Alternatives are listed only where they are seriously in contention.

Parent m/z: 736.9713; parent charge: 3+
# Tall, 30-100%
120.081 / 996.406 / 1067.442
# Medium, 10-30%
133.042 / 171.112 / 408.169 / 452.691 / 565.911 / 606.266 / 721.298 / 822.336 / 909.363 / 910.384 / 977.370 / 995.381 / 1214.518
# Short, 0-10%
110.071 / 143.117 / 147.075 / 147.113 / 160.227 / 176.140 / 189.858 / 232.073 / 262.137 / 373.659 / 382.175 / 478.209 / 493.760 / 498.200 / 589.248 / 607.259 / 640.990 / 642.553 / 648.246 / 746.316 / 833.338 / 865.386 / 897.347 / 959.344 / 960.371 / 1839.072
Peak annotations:
147.113 → y1 +K
262.137 → y2 +D
478.209 → y4 +SE
721.298 → y6 +DQ
822.336 → y7 +T
909.363 → y8 +S
996.406 → y9 +S
1067.442 → y10 +A
1214.518 → y11 +F
171.112 → b2 +VA
606.266 → b6
995.381 → b10
589.248 → y5-NH3
746.316 → b8-H2O
977.370 → b10-H2O
143.117 → a2
232.073 → AC[+57.0215] internal
120.081 → immonium F
133.042 → immonium C(cam)
ID: VAC[+57.0215]SSTGTC[+57.0215]AFASSTDQSEDK
Est. probability: 0.99
Mods: carbamidomethylation on C3 and carbamidomethylation on C9; Molecular formula: C86H137N25O39S2; Mass error: -1.2 ppm; Source protein: BTB/POZ domain-containing protein KCTD12 (KCTD12, Q96CX2); Measured neutral mass: 2207.892 Da

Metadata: Source organism: Homo sapiens. Experimental condition: material: colorectal tissue, microdissected cells (FFPE); clinical group: normal mucosa. Peptide fragmentation: HCD.